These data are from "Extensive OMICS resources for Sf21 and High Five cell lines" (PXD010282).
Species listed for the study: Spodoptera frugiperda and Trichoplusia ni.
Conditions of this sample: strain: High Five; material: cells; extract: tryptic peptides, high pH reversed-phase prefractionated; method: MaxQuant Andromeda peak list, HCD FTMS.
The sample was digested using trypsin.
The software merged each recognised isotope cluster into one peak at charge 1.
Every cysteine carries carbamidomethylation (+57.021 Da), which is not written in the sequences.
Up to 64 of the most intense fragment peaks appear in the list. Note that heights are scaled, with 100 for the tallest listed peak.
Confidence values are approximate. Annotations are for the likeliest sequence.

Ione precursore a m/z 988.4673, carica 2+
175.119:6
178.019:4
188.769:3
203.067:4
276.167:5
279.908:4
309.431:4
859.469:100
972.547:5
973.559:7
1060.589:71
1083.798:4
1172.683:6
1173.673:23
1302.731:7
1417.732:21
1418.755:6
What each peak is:
- y1, 175.119
- y2, 276.167
- y7, 859.469
- y8, 972.547
- y10, 1172.683
- b2, 203.067
Top candidate: DSDNQDEISLPMELLTR (prob. 0.90)
Modified residues: none
Molecular formula: C81H134N22O33S
Backbone bonds with an ion: 6 of 16
From protein: Condensin complex subunit 1 (LOC113499036, A0A7E5W3F9)
Position in protein: 863-879
Measured neutral mass: 1974.920 Da
Stretches of unproven order: D1-S2, D3-E7, I8-S9, P11-L15